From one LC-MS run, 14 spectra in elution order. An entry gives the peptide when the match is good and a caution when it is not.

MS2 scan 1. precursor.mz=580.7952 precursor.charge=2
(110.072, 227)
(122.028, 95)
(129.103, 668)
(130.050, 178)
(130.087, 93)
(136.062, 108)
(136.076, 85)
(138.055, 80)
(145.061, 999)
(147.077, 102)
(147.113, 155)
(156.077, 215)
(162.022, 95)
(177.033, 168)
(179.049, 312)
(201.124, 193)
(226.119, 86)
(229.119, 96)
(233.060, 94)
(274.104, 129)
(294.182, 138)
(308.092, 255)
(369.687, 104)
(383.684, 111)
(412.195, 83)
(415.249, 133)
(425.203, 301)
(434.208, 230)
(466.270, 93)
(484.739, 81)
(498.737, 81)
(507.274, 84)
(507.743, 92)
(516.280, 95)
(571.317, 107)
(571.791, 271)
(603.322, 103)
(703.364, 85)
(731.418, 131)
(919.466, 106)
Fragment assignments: 147.113 -> y1+, 294.182 -> y2+, 516.280 -> y8++, 383.684 -> b6++, 434.208 -> b7++, 507.743 -> b8++, 129.103 -> y1-H2O+, 130.087 -> y1-NH3+, 507.274 -> y8-H2O++, 425.203 -> b7-H2O++, 498.737 -> b8-H2O++, 571.791 -> precursor-H2O++, 110.072 -> Imm-H
Proposed sequence: EQRSQHTFK
Estimated probability: 85%

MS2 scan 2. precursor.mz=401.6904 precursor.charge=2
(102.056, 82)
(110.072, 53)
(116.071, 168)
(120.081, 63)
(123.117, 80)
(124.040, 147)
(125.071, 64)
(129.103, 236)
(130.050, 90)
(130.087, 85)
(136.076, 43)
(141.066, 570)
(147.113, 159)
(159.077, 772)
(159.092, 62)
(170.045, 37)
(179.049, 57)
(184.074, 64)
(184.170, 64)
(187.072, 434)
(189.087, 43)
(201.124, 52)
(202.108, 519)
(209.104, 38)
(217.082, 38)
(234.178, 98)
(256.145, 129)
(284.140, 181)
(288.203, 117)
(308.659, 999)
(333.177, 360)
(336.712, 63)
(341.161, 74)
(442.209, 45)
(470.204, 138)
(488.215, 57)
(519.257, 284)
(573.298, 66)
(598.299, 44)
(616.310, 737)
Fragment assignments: -
Proposed sequence: unassigned

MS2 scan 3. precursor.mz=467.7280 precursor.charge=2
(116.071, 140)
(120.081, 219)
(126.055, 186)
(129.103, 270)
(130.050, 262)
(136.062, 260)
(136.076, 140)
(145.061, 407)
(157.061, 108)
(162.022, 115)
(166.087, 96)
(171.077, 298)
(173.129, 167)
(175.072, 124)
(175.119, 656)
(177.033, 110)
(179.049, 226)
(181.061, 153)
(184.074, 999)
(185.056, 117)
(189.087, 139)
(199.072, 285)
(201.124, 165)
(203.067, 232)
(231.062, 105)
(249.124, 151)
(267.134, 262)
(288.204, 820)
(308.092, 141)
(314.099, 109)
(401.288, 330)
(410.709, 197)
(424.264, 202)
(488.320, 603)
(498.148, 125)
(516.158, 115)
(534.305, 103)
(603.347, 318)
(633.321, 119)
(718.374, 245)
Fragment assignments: 175.119 -> y1+, 288.204 -> y2+, 401.288 -> y3+, 488.320 -> y4+, 603.347 -> y5+, 718.374 -> y6+, 199.072 -> b2-H2O+, 314.099 -> b3-H2O+, 516.158 -> b5-H2O+, 189.087 -> a2+
Proposed sequence: ESDDSILR
Estimated probability: 99%

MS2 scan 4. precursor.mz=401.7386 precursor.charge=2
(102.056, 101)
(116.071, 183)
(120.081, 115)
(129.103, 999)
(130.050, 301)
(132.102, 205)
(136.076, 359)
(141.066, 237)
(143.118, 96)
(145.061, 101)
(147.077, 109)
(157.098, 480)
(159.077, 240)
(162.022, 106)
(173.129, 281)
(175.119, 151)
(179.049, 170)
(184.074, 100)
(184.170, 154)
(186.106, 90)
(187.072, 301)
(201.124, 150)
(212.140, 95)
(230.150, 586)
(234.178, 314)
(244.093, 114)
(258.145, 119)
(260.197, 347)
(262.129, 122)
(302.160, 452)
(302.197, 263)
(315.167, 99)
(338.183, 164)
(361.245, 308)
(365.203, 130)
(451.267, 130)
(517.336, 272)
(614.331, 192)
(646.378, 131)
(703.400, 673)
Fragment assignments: 132.102 -> y1+, 260.197 -> y2+, 361.245 -> y3+, 517.336 -> y5+, 646.378 -> y6+, 703.400 -> y7+, 157.098 -> b2+, 129.103 -> a2+, 258.145 -> a3+, 244.093 -> GEG internal, 102.056 -> Imm-E
Proposed sequence: VGEGVTKL
Estimated probability: 98%

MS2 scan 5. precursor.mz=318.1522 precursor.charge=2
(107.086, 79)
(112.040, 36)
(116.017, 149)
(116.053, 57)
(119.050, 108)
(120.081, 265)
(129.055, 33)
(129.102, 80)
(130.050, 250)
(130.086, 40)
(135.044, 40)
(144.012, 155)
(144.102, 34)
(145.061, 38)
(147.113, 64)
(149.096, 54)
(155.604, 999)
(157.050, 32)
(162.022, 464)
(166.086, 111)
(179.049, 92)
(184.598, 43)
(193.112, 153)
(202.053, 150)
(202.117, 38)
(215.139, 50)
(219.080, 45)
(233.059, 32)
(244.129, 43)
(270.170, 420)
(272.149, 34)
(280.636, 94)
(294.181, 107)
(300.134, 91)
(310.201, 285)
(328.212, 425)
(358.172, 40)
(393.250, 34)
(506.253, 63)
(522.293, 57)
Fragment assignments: -
Proposed sequence: unknown

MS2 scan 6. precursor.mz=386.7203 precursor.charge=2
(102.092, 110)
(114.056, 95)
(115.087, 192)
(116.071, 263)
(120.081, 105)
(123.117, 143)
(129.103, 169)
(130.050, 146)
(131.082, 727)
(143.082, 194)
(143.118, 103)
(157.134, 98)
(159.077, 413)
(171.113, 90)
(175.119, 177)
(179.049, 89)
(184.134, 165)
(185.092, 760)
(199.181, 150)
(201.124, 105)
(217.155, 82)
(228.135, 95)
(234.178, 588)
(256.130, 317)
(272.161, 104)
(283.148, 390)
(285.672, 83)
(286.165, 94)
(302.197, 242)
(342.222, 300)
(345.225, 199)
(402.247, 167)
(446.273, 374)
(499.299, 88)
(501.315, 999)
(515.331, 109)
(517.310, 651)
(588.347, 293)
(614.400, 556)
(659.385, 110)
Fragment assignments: 175.119 -> y1+, 345.225 -> y3+, 446.273 -> y4+, 517.310 -> y5+, 588.347 -> y6+, 659.385 -> y7+, 114.056 -> b1+, 185.092 -> b2+, 256.130 -> b3+, 499.299 -> y5-H2O+, 285.672 -> y6-H2O++, 286.165 -> y6-NH3++, 228.135 -> a3+, 272.161 -> TGL internal
Proposed sequence: (+42.01)-AAAATGLR
Estimated probability: 98%

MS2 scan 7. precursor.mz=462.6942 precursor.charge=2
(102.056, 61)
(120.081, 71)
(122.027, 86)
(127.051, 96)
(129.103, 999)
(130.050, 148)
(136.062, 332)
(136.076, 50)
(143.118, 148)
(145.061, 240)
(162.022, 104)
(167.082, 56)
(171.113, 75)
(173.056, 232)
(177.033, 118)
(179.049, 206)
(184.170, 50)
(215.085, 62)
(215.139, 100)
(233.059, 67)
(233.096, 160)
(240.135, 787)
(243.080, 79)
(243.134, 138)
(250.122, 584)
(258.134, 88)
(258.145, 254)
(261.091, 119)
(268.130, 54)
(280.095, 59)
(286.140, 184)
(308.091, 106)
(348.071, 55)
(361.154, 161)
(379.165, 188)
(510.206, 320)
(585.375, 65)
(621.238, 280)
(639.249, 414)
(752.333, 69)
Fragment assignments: 122.027 -> y1+, 250.122 -> y2+, 379.165 -> y3+, 510.206 -> y4+, 639.249 -> y5+, 752.333 -> y6+, 173.056 -> b2+, 286.140 -> b3+, 233.096 -> y2-NH3+, 361.154 -> y3-H2O+, 621.238 -> y5-H2O+, 268.130 -> b3-H2O+, 145.061 -> a2+, 258.145 -> a3+, 143.118 -> GL-CO internal, 171.113 -> GL internal, 215.139 -> LE-CO internal, 243.080 -> EM-H2O internal, 243.134 -> LE internal, 261.091 -> EM internal, 102.056 -> Imm-E
Proposed sequence: DGLEMEKC
Estimated probability: 98%

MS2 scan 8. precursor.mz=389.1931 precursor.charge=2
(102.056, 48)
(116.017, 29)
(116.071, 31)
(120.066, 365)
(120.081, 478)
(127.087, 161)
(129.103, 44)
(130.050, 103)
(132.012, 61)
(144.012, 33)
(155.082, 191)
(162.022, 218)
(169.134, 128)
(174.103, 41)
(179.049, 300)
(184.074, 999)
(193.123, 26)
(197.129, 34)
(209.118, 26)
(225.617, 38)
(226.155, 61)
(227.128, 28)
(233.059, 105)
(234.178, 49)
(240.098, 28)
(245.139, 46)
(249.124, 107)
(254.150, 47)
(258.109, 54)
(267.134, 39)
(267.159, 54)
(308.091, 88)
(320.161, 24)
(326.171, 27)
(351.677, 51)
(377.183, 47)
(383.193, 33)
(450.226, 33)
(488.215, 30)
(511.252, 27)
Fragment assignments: 120.066 -> y1+, 267.134 -> y2+, 155.082 -> b2+, 254.150 -> b3+, 383.193 -> b4+, 511.252 -> b6+, 102.056 -> y1-H2O+, 249.124 -> y2-H2O+, 320.161 -> y3-H2O+, 377.183 -> y4-H2O+, 127.087 -> a2+, 226.155 -> a3+, 240.098 -> EGA-H2O internal, 258.109 -> EGA internal, 326.171 -> PVE internal, 120.081 -> Imm-F
Proposed sequence: GPVEGAFT
Estimated probability: 80%

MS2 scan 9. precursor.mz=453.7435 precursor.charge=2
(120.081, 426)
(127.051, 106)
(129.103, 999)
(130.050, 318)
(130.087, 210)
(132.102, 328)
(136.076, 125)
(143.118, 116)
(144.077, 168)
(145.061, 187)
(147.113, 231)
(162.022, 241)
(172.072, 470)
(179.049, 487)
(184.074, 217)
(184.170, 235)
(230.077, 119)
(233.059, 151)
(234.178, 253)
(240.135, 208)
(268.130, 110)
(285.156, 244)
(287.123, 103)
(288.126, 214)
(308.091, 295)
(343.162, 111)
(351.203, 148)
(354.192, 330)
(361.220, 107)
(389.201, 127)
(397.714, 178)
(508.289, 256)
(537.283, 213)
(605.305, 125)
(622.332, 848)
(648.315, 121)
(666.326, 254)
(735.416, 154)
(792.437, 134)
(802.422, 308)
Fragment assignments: 361.220 -> y3+, 508.289 -> y4+, 622.332 -> y5+, 735.416 -> y6+, 792.437 -> y7+, 172.072 -> b2+, 285.156 -> b3+, 605.305 -> y5-NH3+, 268.130 -> b3-NH3+, 144.077 -> a2+, 120.081 -> Imm-F
Proposed sequence: NGLNFRSV
Estimated probability: 98%

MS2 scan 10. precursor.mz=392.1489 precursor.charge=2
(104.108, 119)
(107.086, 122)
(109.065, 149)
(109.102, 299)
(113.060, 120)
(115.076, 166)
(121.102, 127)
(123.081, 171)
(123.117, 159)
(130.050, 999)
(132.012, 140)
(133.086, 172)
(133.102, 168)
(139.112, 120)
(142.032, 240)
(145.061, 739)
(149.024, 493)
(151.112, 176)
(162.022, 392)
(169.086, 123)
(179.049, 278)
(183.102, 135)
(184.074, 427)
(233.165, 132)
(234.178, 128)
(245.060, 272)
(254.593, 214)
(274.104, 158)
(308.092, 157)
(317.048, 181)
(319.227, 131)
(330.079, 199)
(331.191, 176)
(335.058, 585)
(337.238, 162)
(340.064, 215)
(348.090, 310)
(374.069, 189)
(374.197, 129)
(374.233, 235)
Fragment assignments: -
Proposed sequence: not identified

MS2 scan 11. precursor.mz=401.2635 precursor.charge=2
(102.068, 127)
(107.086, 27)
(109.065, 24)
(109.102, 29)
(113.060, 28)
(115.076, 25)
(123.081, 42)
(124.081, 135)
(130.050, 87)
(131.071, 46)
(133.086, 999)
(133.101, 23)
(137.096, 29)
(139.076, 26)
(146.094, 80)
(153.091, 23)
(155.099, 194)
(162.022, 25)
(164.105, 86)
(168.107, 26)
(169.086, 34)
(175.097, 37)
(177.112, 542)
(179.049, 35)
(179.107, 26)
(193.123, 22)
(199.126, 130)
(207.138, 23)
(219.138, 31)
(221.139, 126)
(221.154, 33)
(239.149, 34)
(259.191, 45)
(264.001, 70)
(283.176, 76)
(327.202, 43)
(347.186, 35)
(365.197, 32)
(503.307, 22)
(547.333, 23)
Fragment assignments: -
Proposed sequence: no confident match

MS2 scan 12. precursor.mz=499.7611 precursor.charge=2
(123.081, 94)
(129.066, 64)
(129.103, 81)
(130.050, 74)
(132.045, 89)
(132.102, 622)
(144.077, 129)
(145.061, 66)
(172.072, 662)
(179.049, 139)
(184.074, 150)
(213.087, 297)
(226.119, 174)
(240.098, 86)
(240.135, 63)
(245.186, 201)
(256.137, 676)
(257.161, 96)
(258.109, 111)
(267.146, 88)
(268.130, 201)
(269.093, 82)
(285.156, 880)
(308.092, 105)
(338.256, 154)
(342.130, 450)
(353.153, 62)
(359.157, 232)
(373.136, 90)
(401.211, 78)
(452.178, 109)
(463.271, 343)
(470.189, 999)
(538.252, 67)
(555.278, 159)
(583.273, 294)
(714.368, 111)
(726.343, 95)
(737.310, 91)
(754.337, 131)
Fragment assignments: 132.102 -> y1+, 245.186 -> y2+, 714.368 -> y6+, 172.072 -> b2+, 285.156 -> b3+, 754.337 -> b7+, 267.146 -> b3-H2O+, 268.130 -> b3-NH3+, 737.310 -> b7-NH3+, 144.077 -> a2+, 257.161 -> a3+, 726.343 -> a7+, 342.130 -> PDE internal, 373.136 -> DEQ internal, 470.189 -> PDEQ internal, 583.273 -> PDEQI internal
Proposed sequence: NGIPDEQII
Estimated probability: 85%

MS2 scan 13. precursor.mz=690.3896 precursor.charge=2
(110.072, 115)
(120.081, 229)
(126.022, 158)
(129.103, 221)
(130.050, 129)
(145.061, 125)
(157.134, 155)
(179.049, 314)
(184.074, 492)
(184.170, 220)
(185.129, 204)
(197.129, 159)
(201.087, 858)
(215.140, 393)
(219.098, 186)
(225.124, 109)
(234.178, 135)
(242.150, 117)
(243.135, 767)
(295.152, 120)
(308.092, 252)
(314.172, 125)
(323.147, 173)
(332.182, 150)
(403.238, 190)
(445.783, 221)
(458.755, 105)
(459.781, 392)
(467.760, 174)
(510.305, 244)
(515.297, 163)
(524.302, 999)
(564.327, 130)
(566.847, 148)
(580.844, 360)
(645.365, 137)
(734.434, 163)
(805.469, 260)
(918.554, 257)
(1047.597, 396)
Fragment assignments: -
Proposed sequence: unknown

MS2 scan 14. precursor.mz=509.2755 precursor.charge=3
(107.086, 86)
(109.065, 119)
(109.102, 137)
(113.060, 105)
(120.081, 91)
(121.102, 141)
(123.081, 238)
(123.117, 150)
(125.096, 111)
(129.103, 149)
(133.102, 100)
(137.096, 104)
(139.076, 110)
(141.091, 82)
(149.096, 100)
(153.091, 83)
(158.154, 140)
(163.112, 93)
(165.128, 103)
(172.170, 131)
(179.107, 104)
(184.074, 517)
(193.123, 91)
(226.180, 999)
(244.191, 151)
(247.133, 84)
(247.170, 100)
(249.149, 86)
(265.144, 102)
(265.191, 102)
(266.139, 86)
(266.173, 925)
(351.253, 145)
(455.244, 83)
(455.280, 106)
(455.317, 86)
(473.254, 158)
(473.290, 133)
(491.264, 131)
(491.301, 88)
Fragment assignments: -
Proposed sequence: not identified

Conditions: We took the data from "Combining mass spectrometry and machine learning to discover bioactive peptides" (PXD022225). Derived from Mus musculus. Heat-stabilized tissue extracted with 0.5% acetic acid or 6 M urea, 10 kDa MWCO filtration, C8 StageTips, no reduction/alkylation; nano-LC C18 160 min gradient on Q Exactive/QE HF, top6 HCD DDA. No protease step here; the peptides were measured undigested. Fragmentation = HCD.